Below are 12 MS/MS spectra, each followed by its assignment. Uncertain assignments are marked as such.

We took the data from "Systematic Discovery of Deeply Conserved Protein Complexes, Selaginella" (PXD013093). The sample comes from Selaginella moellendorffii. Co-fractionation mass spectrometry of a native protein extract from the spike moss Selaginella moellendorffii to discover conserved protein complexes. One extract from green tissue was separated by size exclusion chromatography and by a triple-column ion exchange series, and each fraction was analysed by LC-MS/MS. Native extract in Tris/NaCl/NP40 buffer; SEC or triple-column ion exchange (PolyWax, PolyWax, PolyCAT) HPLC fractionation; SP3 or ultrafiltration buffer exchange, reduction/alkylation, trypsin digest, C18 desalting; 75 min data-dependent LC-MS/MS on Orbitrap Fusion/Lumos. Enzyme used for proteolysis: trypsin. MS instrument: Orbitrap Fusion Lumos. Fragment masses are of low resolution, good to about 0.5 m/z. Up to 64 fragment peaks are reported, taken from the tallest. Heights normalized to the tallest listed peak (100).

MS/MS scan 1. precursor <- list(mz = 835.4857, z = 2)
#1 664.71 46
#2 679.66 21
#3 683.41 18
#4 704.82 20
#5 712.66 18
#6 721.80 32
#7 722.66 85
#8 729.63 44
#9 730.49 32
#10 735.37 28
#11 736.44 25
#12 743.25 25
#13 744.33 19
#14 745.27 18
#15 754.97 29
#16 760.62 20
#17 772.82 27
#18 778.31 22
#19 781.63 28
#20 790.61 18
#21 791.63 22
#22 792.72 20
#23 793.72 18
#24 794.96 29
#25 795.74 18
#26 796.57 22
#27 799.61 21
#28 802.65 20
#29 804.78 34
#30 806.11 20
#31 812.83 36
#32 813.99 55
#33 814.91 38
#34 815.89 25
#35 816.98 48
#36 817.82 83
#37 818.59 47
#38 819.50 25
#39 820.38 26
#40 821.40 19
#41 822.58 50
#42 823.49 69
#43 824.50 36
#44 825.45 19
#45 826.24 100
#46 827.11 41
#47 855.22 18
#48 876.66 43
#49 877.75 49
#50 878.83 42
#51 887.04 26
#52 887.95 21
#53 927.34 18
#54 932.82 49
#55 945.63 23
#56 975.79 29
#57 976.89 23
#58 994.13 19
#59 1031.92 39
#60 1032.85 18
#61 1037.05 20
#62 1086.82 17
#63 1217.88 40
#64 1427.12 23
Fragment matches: y7 = 781.63; y11 = 1217.88; y13++ +LI = 722.66; b7-NH3 = 735.37; p-H2O++ = 826.24
Match: LILINQGHFISSSLK
Match probability: 30%
Not ruled out: something unlisted (confidence 70%)

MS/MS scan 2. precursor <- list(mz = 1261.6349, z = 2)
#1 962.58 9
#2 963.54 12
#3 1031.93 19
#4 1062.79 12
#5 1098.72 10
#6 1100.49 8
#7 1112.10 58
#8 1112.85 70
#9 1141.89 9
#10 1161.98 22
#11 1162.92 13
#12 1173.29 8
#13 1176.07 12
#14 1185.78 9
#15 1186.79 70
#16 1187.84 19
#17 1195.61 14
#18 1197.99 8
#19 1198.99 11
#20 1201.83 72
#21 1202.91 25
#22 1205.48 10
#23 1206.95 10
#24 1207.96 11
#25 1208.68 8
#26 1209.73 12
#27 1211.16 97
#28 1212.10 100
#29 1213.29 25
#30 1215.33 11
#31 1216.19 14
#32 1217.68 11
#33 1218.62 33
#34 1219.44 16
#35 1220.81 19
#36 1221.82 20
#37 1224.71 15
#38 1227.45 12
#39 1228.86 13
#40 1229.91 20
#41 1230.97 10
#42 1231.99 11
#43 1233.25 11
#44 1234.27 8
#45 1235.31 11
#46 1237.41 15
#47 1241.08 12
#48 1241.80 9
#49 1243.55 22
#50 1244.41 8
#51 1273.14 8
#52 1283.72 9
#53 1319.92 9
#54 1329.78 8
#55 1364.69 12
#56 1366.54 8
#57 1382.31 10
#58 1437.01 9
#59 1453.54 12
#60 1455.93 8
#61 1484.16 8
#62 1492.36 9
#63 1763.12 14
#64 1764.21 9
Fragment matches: no ion series assigned
Match: no peptide assigned

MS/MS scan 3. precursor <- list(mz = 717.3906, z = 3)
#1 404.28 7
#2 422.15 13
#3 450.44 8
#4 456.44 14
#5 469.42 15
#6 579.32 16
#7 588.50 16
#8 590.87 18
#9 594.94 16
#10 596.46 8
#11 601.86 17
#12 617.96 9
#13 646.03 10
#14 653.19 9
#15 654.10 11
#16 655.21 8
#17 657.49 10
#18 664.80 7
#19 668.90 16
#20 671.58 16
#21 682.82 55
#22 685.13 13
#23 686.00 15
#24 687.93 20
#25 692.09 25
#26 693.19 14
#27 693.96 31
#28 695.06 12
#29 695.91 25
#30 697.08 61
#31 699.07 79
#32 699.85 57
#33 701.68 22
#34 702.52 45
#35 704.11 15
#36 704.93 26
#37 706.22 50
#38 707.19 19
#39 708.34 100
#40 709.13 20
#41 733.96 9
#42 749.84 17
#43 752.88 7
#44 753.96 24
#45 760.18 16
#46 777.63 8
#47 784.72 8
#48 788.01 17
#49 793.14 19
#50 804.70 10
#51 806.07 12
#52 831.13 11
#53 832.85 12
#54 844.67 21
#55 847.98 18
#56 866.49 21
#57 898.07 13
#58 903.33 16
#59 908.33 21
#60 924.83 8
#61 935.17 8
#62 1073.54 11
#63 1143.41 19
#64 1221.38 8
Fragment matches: no ion series assigned
Match: unidentified

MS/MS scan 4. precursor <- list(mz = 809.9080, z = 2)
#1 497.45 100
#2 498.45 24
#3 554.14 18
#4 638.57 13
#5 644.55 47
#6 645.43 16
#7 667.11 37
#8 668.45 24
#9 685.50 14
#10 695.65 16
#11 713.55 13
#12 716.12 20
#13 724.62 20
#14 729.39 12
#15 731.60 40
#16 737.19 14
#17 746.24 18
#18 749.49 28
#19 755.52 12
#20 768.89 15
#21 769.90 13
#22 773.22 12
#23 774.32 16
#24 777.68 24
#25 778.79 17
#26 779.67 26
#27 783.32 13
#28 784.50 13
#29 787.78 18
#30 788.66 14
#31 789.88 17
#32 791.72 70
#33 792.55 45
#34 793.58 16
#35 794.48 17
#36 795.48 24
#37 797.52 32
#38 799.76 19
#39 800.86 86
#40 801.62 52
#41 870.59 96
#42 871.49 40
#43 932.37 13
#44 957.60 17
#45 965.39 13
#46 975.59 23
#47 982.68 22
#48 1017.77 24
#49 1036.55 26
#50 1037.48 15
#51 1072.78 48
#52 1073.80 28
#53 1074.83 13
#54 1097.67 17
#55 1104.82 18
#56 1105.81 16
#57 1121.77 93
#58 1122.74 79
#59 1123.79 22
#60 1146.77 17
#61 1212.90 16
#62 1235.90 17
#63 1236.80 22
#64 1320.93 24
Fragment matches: no ion series assigned
Match: no reliable match

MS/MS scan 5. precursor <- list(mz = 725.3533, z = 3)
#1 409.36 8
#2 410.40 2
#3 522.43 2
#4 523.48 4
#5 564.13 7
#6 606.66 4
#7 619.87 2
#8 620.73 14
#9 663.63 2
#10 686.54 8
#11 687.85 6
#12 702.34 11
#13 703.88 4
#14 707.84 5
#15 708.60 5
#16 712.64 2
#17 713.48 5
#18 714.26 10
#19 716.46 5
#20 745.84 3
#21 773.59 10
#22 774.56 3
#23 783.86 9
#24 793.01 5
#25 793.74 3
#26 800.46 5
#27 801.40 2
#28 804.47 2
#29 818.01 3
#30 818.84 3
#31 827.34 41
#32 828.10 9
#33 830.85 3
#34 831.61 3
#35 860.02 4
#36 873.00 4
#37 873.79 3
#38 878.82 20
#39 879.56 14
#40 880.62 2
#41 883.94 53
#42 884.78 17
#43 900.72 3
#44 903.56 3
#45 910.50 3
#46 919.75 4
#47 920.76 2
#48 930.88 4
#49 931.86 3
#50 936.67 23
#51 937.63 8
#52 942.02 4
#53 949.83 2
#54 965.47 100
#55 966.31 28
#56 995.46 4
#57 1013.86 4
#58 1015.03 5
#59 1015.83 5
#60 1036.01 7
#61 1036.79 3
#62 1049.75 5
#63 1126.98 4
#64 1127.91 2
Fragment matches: no ion series assigned
Match: no reliable match

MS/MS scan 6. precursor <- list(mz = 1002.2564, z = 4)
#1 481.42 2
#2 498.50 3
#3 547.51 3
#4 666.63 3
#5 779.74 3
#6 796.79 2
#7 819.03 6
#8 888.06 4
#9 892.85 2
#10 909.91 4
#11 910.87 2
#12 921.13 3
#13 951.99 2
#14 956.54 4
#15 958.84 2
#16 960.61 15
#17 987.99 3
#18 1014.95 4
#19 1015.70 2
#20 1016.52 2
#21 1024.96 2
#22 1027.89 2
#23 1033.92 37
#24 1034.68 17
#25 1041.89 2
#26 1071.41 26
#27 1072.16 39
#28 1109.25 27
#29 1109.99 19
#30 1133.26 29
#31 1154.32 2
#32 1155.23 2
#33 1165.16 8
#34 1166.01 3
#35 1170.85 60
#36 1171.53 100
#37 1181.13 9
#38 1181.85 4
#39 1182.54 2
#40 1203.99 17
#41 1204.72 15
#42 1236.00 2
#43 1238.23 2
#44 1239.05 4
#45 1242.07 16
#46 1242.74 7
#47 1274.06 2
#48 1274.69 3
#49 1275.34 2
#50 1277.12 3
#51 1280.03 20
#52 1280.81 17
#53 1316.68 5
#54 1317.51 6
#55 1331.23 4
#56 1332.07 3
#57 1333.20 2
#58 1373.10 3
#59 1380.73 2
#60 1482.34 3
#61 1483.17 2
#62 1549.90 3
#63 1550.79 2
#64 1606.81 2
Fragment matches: no ion series assigned
Match: unknown

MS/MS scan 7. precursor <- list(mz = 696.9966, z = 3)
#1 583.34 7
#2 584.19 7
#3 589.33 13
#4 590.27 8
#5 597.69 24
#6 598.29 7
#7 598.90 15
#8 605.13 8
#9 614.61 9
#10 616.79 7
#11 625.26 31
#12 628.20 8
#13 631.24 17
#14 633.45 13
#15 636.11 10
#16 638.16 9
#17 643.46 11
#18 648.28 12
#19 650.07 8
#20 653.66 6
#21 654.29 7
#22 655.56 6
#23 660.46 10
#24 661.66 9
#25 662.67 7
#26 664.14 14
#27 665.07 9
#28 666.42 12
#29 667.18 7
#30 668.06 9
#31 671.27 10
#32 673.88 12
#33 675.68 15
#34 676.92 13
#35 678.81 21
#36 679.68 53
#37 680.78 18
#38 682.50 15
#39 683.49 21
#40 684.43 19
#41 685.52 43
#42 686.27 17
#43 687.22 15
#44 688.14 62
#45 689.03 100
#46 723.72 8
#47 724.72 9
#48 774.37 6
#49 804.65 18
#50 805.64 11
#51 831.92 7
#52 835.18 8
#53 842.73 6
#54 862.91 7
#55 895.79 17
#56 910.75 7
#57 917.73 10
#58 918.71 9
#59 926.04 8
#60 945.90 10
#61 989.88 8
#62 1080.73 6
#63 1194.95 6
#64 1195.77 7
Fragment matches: no ion series assigned
Match: unassigned

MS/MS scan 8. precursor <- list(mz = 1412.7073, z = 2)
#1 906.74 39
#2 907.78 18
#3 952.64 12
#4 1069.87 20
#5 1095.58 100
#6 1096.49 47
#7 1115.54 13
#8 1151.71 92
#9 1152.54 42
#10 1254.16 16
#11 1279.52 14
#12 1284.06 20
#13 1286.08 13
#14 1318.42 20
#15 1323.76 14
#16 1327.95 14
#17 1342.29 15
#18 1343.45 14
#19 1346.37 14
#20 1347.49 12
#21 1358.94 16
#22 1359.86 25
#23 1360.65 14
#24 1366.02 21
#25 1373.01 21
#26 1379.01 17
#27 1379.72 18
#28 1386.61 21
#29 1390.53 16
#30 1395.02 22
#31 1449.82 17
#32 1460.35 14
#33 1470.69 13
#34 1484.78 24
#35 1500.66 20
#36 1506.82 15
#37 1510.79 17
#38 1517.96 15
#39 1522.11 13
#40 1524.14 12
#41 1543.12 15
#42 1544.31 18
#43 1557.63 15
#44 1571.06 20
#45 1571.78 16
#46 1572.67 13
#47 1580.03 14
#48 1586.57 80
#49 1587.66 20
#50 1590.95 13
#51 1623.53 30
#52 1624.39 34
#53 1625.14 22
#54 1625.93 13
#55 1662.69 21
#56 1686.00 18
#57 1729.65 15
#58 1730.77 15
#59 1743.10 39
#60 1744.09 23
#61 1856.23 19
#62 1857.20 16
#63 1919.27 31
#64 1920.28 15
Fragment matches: y8 = 906.74; y9 +Y = 1069.87; y14 = 1571.06; y15 +D = 1686.00; y16 +G = 1743.10; y17 +L = 1856.23; b18 = 1919.27; b9-NH3 = 952.64; b16-H2O = 1625.14; y8 isotope = 907.78; y16 isotope = 1744.09; y17 isotope = 1857.20; b18 isotope = 1920.28
Match: NSLEEILAVLGDGSDELYPIYMTGPK
Match probability: 35%
Not ruled out: something unlisted (confidence 65%)

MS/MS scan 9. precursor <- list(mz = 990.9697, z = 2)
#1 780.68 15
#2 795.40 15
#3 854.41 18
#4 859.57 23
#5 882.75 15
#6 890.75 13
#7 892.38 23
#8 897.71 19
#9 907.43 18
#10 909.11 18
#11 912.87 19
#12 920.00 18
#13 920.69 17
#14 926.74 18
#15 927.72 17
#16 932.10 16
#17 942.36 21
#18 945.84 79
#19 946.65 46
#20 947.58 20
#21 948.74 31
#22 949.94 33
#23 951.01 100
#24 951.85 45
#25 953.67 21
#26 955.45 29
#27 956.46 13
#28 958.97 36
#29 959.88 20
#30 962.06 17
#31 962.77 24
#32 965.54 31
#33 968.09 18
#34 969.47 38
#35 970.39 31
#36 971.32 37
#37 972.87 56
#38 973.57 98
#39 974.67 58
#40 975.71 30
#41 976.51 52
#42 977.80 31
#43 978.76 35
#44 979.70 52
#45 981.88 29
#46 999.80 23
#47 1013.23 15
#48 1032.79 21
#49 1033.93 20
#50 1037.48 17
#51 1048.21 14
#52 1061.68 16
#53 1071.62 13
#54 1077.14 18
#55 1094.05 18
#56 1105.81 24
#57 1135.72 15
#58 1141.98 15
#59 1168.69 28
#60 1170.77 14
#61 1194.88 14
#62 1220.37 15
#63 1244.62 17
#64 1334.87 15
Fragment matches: no ion series assigned
Match: no reliable match

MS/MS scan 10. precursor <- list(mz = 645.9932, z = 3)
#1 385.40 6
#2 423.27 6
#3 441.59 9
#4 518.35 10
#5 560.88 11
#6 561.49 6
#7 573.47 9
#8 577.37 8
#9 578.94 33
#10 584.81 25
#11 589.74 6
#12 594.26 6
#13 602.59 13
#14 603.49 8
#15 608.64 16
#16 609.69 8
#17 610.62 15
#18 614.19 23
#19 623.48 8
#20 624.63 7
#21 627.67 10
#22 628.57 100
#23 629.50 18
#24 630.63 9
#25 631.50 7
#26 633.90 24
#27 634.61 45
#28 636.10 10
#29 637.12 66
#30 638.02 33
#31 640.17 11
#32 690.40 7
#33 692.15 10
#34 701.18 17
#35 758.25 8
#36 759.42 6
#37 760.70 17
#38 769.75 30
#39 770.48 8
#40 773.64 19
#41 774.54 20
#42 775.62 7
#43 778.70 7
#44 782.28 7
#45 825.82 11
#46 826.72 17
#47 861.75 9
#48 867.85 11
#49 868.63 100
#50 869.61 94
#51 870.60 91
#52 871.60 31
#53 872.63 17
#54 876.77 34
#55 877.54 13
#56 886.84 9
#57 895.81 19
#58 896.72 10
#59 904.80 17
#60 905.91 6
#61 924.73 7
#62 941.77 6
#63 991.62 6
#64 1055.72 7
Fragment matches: y11++ = 701.18; y13++ +LH = 825.82; y14++ +T = 876.77; y14+++ = 584.81; y15+++ +A = 608.64; b13++ = 778.70; b15++ +PH = 895.81; b5-H2O = 518.35; p-H2O+++ = 640.17
Match: IATLHFQEDSEQRPHK
Match probability: 75%
Not ruled out: something unlisted (confidence 25%)

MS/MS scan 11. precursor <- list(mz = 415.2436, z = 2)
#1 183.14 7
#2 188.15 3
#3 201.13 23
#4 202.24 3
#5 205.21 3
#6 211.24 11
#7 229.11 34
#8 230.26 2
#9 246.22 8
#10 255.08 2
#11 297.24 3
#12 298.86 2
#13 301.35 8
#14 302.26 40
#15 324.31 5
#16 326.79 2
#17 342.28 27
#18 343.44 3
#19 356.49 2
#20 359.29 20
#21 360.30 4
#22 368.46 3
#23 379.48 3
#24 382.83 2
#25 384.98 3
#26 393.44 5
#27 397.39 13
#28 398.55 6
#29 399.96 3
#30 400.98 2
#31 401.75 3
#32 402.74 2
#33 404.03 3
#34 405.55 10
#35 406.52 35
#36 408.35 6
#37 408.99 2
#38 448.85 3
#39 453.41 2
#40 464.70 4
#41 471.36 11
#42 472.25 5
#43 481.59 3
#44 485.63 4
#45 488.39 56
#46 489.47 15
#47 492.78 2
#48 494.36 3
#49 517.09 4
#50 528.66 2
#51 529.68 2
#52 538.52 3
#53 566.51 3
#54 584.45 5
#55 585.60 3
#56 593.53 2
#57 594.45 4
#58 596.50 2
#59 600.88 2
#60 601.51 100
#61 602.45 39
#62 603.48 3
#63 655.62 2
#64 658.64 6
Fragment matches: y2 +AR = 246.22; y3 +L = 359.29; y4 +E = 488.39; y5 +L = 601.51; y5++ = 301.35; b2 +DL = 229.11; b3 +L = 342.28; b4 +E = 471.36; b2-H2O = 211.24; b3-H2O = 324.31; b4-H2O = 453.41; a2 = 201.13; p-H2O++ = 406.52; y3 isotope = 360.30; y4 isotope = 489.47; y5 isotope = 602.45
Match: DLLELAR
Match probability: 50%
Not ruled out: VELELAR (confidence 20%); something unlisted (confidence 30%)

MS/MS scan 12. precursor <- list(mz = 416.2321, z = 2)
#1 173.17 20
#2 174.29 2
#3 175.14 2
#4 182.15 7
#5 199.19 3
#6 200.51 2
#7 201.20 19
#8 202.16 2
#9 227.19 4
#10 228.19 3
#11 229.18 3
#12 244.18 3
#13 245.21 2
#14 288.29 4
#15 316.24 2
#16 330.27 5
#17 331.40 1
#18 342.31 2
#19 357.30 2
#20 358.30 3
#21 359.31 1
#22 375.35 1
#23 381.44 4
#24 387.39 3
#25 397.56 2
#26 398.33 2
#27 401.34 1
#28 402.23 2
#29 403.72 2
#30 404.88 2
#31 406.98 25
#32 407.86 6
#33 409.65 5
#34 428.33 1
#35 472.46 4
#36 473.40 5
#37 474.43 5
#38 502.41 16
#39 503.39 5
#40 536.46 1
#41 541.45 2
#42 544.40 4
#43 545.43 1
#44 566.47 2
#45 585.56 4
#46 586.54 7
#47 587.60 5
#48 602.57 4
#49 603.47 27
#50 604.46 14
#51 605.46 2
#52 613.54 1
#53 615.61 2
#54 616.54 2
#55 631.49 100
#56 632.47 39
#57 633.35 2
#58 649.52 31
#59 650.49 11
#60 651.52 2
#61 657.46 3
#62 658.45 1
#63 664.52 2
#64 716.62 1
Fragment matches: y1 +R = 175.14; y2 +I = 288.29; y3 +V = 387.39; y4 +D = 502.41; y5 +E = 631.49; y5++ = 316.24; b2 +SL = 201.20; b3 +E = 330.27; b5 +DV = 544.40; b6 +I = 657.46; a2 = 173.17; y4 isotope = 503.39; b5 isotope = 545.43; y5 isotope = 632.47; b6 isotope = 658.45
Match: SLEDVIR
Match probability: 70%
Not ruled out: something unlisted (confidence 30%)